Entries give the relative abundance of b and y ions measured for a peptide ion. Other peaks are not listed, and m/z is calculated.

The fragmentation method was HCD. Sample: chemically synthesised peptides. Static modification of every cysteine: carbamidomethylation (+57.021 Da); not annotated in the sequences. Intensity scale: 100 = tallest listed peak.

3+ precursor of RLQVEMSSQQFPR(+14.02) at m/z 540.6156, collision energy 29
189.135	15	y1
286.187	37	y2
313.685	7	b5²⁺
398.251	17	b3
422.721	6	b7²⁺
433.256	43	y3
497.319	33	b4
561.314	68	y4
626.362	100	b5
689.373	31	y5
757.403	50	b6
776.405	27	y6
844.435	34	b7
863.437	31	y7
931.467	18	b8
994.477	13	y8
1059.525	6	b9

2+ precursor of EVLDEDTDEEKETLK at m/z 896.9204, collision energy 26
147.113	10	y1
229.118	45	b2
260.197	10	y2
342.202	6	b3
361.245	15	y3
457.229	9	b4
490.287	10	y4
586.272	6	b5
618.382	8	y5
668.809	20	y11²⁺
701.299	7	b6
726.323	29	y12²⁺
747.425	8	y6
782.865	100	y13²⁺
832.399	13	y14²⁺
876.467	13	y7
991.494	11	y8
1092.542	25	y9
1207.569	31	y10
1303.554	8	b11
1336.611	22	y11
1432.596	5	b12
1451.638	30	y12
1564.722	18	y13

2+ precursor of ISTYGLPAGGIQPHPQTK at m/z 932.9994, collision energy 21
473.272	10	y4
522.256	10	b5
615.833	20	y12²⁺
635.340	20	b6
707.383	10	y6
832.941	10	y16²⁺
1230.659	100	y12

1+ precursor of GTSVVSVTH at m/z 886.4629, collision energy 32
156.077	72	y1
159.076	5	b2
246.108	5	b3
257.124	100	y2
345.177	31	b4
356.193	29	y3
443.225	67	y4
444.245	10	b5
531.277	11	b6
542.293	24	y5
731.393	6	b8

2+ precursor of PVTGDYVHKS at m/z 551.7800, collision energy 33
197.128	75	b2
234.145	27	y2
298.176	16	b3
355.198	2	b4
371.204	51	y3
403.196	1	y7²⁺
435.211	2	b8²⁺
453.719	7	y8²⁺
470.225	6	b5
470.272	4	y4
499.259	10	b9²⁺
503.254	4	y9²⁺
633.336	12	y5
732.356	6	b7
748.362	4	y6
805.384	21	y7
869.415	6	b8
906.432	100	y8
1005.500	22	y9

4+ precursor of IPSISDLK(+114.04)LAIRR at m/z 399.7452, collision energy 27
175.119	6	y1
211.144	4	b2
258.174	2	y4²⁺
298.176	5	b3
314.716	22	y5²⁺
328.554	6	y7³⁺
395.907	1	y9³⁺
411.260	2	b4
435.785	24	y6²⁺
492.327	22	y7²⁺
494.963	71	y12³⁺
515.341	1	y4
549.841	13	y8²⁺
593.357	62	y9²⁺
613.319	7	b6
649.899	42	y10²⁺
693.415	100	y11²⁺

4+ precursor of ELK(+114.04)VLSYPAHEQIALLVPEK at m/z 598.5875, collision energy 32
147.113	9	y1
243.134	3	b2
276.155	5	y2
293.184	1	y5²⁺
349.726	2	y6²⁺
373.208	100	y3
472.277	21	y4
485.272	8	b3
584.340	6	b4
585.361	16	y5
636.359	1	y17³⁺
638.867	11	y11²⁺
674.385	3	y12²⁺
691.359	3	b11²⁺
698.445	19	y6
717.072	2	y18³⁺
722.912	46	y13²⁺
755.388	9	b12²⁺
769.482	10	y7
784.456	5	b6
804.443	8	y14²⁺
811.930	4	b13²⁺
847.449	6	b14²⁺
847.959	15	y15²⁺
882.566	2	y8
903.991	2	b15²⁺
904.501	6	y16²⁺
947.520	3	b7
1010.624	3	y9
1139.667	3	y10

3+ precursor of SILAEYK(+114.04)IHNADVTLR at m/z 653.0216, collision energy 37
175.119	19	y1
201.123	58	b2
288.203	3	y2
314.207	14	b3
389.251	9	y3
463.246	11	y8²⁺
488.319	39	y4
519.788	2	y9²⁺
603.346	10	y5
640.857	15	y10²⁺
674.383	21	y6
722.389	20	y11²⁺
786.910	10	y12²⁺
788.426	51	y7
822.429	21	y13²⁺
878.971	9	y14²⁺
925.485	100	y8
1038.569	55	y9
1280.707	9	y10
1443.770	3	y11

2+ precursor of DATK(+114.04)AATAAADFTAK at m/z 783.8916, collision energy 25
147.113	4	y1
187.071	4	b2
218.150	5	y2
288.119	6	b3
319.198	9	y3
466.266	12	y4
530.257	18	b4
581.293	9	y5
601.294	26	b5
640.336	39	y12²⁺
652.330	16	y6
672.331	20	b6
675.320	7	b13²⁺
690.859	58	y13²⁺
723.367	33	y7
726.378	8	y14²⁺
773.379	9	b7
794.404	37	y8
844.416	12	b8
895.452	60	y9
915.453	6	b9
966.489	94	y10
986.490	6	b10
1037.526	100	y11
1101.517	5	b11
1248.585	2	b12
1279.664	9	y12
1349.633	6	b13
1380.712	1	y13
1420.670	2	b14

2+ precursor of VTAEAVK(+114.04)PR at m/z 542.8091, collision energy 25
175.119	5	y1
201.123	38	b2
272.172	46	y2
342.711	7	y5²⁺
401.203	14	b4
442.751	47	y7²⁺
472.240	18	b5
493.275	45	y8²⁺
514.310	50	y3
571.309	11	b6
613.378	54	y4
684.415	70	y5
813.458	56	y6
884.495	100	y7
985.543	13	y8